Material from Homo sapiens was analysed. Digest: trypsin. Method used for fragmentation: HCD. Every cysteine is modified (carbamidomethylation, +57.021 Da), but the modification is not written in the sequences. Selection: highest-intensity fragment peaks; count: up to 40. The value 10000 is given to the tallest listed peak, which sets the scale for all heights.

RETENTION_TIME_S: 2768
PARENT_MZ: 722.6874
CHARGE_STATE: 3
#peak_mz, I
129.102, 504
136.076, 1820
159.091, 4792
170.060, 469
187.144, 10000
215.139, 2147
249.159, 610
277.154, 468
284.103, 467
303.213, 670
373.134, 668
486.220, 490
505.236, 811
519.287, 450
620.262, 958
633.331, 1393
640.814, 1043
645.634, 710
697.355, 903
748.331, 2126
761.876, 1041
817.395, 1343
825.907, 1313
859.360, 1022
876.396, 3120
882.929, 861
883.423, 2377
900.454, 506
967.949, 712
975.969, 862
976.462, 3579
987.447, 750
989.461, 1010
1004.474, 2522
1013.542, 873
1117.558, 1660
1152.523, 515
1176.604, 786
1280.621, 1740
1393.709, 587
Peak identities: y1-H2O (129.10), immonium Y (136.08), immonium W (159.09), a2 (187.14), b2 (215.14), internal LY-CO (249.16), internal LY (277.15), y2 (303.21), internal N(deam)QE (373.13), internal N(deam)QEL (486.22), y4 (519.29), y5 (633.33), y10++ (640.81), y11++ (697.36), y12++ (761.88), y13-NH3++ (817.40), y13++ (825.91), y14++ (883.42), y15-NH3++ (967.95), y15++ (976.46), y8-NH3 (987.45), y8 (1004.47), y9 (1117.56), y10 (1280.62), y11 (1393.71)
Peptide call: TLWN(deam)QELYIQQDNSERK
Posterior probability: 0.95
Mods: deamidation on N4 | Share of listed intensity explained: 74% | Cleavages seen: 11 of 16 | Taxon: Homo sapiens | Order not fixed by the main ion series: T1-L2, Q10-D12, S14-E15, R16-K17